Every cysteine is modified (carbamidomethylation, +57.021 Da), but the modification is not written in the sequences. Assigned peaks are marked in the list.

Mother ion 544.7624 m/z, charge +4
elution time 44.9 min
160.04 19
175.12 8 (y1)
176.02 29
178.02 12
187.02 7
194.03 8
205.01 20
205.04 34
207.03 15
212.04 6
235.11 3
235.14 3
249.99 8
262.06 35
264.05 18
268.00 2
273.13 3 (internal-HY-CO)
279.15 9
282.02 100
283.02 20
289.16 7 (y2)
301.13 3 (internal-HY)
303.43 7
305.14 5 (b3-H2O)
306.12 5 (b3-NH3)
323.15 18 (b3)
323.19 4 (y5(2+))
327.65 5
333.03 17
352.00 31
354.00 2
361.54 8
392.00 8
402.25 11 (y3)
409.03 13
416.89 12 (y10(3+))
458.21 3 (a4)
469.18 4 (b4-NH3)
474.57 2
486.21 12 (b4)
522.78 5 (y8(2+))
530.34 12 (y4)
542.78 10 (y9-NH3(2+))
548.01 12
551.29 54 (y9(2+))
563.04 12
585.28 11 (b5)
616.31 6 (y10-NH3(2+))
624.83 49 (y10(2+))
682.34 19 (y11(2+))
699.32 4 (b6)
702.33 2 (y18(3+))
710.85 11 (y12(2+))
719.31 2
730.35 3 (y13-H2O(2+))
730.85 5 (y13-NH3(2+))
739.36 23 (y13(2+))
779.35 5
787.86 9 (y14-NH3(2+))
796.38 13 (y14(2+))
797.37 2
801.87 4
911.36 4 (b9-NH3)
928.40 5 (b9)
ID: ANHYVNGGDFGNREDKINR (prob. 99%)
Molecular formula: C91H138N32O31
Monoisotopic mass: 2175.0206 Da
Mass error: -0.0 ppm
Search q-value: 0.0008
Protein match: Large ribosomal subunit protein uL30 (Dvir\GJ17944, B4M9C2)
Location: 228-246
Organism: Drosophila virilis
Neutral mass: 2175.020 Da

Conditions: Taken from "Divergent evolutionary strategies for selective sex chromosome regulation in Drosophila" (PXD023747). Derived from Drosophila virilis. The study asks how the dosage compensation complex selects X-chromosome binding sites in Drosophila virilis compared with D. melanogaster. FLAG-tagged virilis MSL2 was affinity-purified and its interacting proteins identified by label-free mass spectrometry against FLAG-only control pull-downs, with 4 biological replicates each. FLAG pull-down; on-bead trypsin digestion, reduction, alkylation, desalting; Ultimate 3000 nanoLC, 15 cm ReproSil C18-AQ column, 50-min acetonitrile gradient; Q Exactive HF, data-dependent top-10 acquisition, label-free. The sample: treatment: FLAG pull-down of MSL2vir-FLAG; extract: anti-FLAG affinity purification, on-bead tryptic digest. Digest: trypsin. Which instrument and fragmentation? Q Exactive HF and HCD.